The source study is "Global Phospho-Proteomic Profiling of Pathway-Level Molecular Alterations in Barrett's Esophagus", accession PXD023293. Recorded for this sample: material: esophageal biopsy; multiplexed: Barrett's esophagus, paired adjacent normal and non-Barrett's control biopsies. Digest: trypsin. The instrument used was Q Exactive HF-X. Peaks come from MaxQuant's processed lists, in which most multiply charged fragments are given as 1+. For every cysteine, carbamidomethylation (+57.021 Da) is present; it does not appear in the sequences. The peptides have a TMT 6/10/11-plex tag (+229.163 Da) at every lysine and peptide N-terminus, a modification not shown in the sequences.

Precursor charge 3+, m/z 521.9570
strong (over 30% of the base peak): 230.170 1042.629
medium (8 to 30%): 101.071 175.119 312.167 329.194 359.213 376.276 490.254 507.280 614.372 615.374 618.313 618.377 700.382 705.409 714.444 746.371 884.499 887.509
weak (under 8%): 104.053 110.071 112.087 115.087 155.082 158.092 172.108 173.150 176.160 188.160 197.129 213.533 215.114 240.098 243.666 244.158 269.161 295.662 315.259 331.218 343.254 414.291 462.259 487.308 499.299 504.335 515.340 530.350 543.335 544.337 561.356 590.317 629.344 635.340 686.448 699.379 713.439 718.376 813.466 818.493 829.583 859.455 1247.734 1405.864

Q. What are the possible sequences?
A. {"EMQQLSGGQK": 0.99}

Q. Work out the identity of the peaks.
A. intact tag 230.170; b3 618.313; b2 490.254; y1 376.276; b4 746.371; y5 705.409; b1 359.213; y4 618.377; Q immonium 101.071; a4 718.376; y3 561.356; y2 504.335; a3 590.317; a2 462.259; y2-17 487.308; y2-17^2 244.158; a1 331.218; M immonium 104.053; y6 818.493; b5 859.455

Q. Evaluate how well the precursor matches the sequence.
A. The calculated m/z is 521.9570, so the error is 0.0 ppm.

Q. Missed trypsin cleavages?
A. No, none.

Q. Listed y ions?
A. y1, y2, y3, y4, y5 and y6.